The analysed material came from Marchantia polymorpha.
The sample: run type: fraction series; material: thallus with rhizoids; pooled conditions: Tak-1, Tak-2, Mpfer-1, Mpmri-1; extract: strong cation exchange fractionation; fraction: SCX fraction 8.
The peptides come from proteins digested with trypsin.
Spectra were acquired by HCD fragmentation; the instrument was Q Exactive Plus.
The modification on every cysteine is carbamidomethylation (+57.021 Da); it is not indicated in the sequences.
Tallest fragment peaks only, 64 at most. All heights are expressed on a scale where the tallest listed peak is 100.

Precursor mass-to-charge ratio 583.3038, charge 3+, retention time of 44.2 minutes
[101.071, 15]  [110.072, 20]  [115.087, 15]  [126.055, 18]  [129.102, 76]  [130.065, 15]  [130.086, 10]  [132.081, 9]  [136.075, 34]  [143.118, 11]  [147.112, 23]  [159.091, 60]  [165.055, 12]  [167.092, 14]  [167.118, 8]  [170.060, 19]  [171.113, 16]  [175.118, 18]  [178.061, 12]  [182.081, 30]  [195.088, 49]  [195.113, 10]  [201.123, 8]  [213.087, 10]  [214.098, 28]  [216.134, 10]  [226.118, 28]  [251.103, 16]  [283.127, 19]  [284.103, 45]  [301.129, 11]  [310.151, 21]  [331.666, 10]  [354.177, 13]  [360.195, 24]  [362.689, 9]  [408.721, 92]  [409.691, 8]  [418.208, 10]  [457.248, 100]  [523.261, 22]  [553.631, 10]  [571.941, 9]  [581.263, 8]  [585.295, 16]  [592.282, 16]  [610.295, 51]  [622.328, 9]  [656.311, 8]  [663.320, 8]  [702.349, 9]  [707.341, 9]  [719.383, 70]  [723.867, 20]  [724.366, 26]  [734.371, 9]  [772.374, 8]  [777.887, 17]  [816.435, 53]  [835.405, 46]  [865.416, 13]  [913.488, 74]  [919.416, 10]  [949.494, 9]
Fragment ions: y1 (175.118), y5 (622.328), y6 (719.383), y6^2 (360.195), y7 (816.435), y7^2 (408.721), y8 (913.488), y8^2 (457.248), b3 (310.151), b5 (523.261), b6 (610.295), b7 (707.341), b7^2 (354.177), b8 (835.405), b8^2 (418.208), y6-NH3 (702.349), b6-H2O (592.282), b8-NH3^2 (409.691), int. VA-CO (143.118), int. PP-CO (167.118), int. VA (171.113), int. PP (195.113), int. PQ (226.118), immonium Q (101.071), immonium H (110.072), immonium Y (136.075)
Interpretation: TAHVNSPQPPPVAYNR
Assignment confidence: 90%
Mods: none | Chemical formula: C77H118N24O23 | Share of listed intensity explained: 53% | Bonds covered: 9 of 15 | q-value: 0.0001 | Precursor neutral mass: 1746.890 Da | Stretches of unproven order: T1-H3, V4-N5, V12-N15